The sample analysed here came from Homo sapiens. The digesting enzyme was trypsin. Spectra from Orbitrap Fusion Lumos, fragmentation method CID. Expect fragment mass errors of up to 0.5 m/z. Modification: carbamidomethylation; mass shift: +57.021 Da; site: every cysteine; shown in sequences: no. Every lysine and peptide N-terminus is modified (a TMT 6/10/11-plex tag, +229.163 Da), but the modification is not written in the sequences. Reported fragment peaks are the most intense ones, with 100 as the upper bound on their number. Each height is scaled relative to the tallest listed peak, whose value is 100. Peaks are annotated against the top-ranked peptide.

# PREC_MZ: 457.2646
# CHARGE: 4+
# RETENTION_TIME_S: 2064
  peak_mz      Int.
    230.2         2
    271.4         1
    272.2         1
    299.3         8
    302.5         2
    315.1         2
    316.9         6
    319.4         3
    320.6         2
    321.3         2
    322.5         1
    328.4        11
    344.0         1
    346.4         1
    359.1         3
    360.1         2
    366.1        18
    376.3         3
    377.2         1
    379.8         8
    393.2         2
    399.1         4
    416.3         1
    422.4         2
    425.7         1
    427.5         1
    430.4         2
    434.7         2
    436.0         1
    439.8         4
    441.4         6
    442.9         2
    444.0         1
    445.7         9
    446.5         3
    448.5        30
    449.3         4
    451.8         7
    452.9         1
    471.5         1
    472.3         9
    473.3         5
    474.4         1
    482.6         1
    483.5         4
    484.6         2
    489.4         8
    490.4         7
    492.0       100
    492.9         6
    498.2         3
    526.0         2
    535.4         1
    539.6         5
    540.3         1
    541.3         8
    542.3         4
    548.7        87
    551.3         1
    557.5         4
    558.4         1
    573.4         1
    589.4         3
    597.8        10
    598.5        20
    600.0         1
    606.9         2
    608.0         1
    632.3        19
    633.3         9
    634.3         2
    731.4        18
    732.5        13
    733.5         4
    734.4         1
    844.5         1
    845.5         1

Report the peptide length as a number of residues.
11 residues in total.

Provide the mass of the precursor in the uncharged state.
1825.029 Da, found by subtracting 1.00728 from the m/z and multiplying the difference by 4.

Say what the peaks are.
328.4: y6+++ | 359.1: b1+ | 366.1: y7+++ or b4++ | 376.3: y1+ | 448.5: y5++ | 472.3: b2+ | 492.0: y6++ | 548.7: y7++ | 597.8: y8++ | 632.3: b3+ | 633.3: b3+ iso1 | 731.4: b4+

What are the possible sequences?
ELCVLSHERPK
Match confidence: very high